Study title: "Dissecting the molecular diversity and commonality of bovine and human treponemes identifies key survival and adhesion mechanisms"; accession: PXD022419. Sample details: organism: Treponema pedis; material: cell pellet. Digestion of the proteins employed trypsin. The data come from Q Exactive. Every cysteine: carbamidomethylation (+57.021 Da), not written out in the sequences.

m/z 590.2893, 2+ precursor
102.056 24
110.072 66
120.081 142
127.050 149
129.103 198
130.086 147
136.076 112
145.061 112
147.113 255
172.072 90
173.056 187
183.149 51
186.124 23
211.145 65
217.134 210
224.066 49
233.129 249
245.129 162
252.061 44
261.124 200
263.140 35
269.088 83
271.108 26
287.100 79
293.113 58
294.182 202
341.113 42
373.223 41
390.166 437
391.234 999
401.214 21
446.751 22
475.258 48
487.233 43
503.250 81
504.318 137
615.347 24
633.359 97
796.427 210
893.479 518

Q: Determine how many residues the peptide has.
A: 10 amino acid residues.

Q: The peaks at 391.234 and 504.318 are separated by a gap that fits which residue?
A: The spacing comes out at 113.084. That corresponds to leucine or isoleucine (L/I), residue mass 113.084.

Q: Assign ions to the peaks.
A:
ion	m/z
y(1) +K	147.113
y(2) +F	294.182
y(3) +P	391.234
y(4) +I	504.318
y(5) +E	633.359
y(6) +Y	796.427
y(7) +P	893.479
b(2) +DG	173.056
b(3) +N	287.100
y(1)-H2O	129.103
y(1)-NH3	130.086
y(3)-H2O	373.223
y(5)-H2O	615.347
b(3)-H2O	269.088
a(2)	145.061
internal-GN	172.072
internal-IP-CO	183.149
internal-IP	211.145
internal-PF-CO	217.134
internal-PY-CO	233.129
internal-PF	245.129
internal-PY	261.124
internal-YE	293.113
internal-PYE	390.166
internal-PYEI	503.250
imm E	102.056
imm F	120.081
imm Y	136.076

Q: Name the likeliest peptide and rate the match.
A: DGNPYEIPFK
ID confidence: 99%

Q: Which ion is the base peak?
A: The annotation at m/z 391.234 is y(3), which stands for the last 3 residues (PFK), charge 1+.

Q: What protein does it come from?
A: Flagellar filament outer layer protein FlaA (TPE_2527, S6A958, Treponema pedis), residues 74 to 83.